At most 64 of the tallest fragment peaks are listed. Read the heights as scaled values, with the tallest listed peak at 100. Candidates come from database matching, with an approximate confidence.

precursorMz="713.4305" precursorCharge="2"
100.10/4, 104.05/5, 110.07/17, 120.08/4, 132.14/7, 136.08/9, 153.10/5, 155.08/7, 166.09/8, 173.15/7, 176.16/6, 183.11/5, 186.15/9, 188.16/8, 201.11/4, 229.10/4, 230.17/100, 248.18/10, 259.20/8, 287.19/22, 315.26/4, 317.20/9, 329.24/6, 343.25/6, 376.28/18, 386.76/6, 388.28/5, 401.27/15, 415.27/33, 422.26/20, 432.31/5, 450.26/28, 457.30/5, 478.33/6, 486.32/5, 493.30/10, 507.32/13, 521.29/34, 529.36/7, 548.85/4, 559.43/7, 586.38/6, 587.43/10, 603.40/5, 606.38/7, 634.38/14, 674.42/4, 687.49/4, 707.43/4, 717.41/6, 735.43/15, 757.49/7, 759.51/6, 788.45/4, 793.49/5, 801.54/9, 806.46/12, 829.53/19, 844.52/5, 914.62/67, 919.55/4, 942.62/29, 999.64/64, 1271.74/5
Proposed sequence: (tmt)-GYALTAIMK(tmt)
P(correct): 80%
Alternative assignments: (tmt)-GYALTALMK(tmt) [15%]
The I/L forms fit the peaks equally well.
Peak labels under the best match:
  104.05 immonium M
  136.08 immonium Y
  230.17 cleaved tag
  259.20 a(1)
  287.19 b(1)
  376.28 y(1)
  422.26 a(2)
  450.26 b(2)
  493.30 a(3)
  507.32 y(2)
  521.29 b(3)
  606.38 a(4)
  634.38 b(4)
  674.42 y(4)-17
  707.43 a(5)
  717.41 b(5)-18
  735.43 b(5)
  788.45 b(6)-18
  806.46 b(6)
  919.55 b(7)

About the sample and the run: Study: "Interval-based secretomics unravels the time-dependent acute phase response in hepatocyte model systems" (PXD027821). Taxonomy: Homo sapiens. Sample details: material: secretome (cell culture supernatant). Digest: trypsin. Measured on Q Exactive.